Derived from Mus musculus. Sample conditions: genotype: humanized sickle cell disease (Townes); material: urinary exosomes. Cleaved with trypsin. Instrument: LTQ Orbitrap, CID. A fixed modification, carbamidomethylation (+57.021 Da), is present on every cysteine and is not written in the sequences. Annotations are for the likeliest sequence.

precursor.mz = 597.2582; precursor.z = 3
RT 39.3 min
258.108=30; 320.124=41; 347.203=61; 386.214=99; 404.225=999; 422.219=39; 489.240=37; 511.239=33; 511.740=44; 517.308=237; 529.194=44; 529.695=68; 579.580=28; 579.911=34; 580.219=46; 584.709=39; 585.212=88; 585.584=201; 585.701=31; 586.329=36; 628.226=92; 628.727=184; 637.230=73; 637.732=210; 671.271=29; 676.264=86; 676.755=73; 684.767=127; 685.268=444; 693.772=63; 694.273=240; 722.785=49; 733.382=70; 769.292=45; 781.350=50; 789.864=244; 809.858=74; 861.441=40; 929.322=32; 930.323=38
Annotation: 347.203 -> y3 +TAR, 404.225 -> y4 +G, 517.308 -> y5 +L, 733.382 -> y7 +ES, 861.441 -> y8 +Q, 511.239 -> y9^2 +C, 769.292 -> b7, 929.322 -> b8 +C, 529.194 -> b9^2 +Q, 637.230 -> b11^2 +ES, 693.772 -> b12^2 +L, 386.214 -> y4-H2O, 586.329 -> y6-H2O, 422.219 -> y8-H2O^2, 584.709 -> b10-H2O^2, 628.226 -> b11-H2O^2, 684.767 -> b12-H2O^2, 258.108 -> internal QE
Sequences that fit:
1) N[Deamidated]GGCEHICQESLGTAR (prob. 65%)
Observed mass: 1788.753 Da